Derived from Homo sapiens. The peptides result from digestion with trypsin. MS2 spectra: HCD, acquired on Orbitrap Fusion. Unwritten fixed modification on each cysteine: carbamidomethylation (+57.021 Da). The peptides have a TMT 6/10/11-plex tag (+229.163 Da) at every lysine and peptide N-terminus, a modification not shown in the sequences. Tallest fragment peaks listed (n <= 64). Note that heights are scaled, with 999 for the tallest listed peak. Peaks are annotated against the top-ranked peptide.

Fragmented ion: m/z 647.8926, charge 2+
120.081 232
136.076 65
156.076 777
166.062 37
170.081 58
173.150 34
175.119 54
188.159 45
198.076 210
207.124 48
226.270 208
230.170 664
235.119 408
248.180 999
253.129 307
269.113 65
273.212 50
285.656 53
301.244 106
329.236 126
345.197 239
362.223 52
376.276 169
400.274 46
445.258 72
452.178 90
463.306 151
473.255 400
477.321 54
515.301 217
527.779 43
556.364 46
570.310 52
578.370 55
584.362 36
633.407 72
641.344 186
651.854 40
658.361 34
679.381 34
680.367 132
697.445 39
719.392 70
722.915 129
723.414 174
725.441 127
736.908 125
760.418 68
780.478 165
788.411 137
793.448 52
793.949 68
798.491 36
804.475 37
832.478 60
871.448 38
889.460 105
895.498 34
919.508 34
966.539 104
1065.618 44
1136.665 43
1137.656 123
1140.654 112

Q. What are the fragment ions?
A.
| m/z | ion |
|---|---|
| 376.28 | y1 |
| 463.31 | y2 |
| 633.41 | y4 |
| 780.48 | y5 |
| 895.50 | y6 |
| 966.54 | y7 |
| 329.24 | b1 |
| 400.27 | b2 |
| 515.30 | b3 |
| 719.39 | b5 |
| 832.48 | b6 |
| 919.51 | b7 |
| 301.24 | a1 |
| 804.48 | a6 |
| 120.08 | imm. F |
| 230.17 | tag ion |

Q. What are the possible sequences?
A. VADFGLSK
Estimated probability: 99%

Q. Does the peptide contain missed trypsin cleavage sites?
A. No missed cleavages.